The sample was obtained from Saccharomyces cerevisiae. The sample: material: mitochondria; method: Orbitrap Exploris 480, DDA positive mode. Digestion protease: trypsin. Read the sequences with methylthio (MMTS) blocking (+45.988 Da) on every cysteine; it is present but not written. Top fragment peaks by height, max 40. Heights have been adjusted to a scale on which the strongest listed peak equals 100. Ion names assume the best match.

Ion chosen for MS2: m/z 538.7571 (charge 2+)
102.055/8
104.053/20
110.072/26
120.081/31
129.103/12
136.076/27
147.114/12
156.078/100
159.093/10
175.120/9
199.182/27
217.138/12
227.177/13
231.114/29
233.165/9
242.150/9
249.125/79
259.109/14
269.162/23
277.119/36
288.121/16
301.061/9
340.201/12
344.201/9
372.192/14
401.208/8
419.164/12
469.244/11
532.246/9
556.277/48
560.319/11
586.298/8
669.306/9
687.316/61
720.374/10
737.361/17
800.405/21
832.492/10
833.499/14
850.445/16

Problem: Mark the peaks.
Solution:
| m/z | ion |
|---|---|
| 156.078 | y1 |
| 269.162 | y2 |
| 340.201 | y3 |
| 469.244 | y4 |
| 556.277 | y5 |
| 687.316 | y6 |
| 800.405 | y7 |
| 277.119 | b2 |
| 669.306 | y6-H2O |
| 259.109 | b2-H2O |
| 372.192 | b3-H2O |
| 102.055 | a1 |
| 249.125 | a2 |
| 288.121 | internal-SEA |
| 401.208 | internal-SEAL |
| 419.164 | internal-MSEA |
| 104.053 | M immonium |
| 110.072 | H immonium |
| 120.081 | F immonium |

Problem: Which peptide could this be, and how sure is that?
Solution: EFIMSEALH
P(correct): 99%

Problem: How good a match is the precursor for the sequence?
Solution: Using the theoretical m/z of 538.7577, one obtains an error of -1.1 ppm.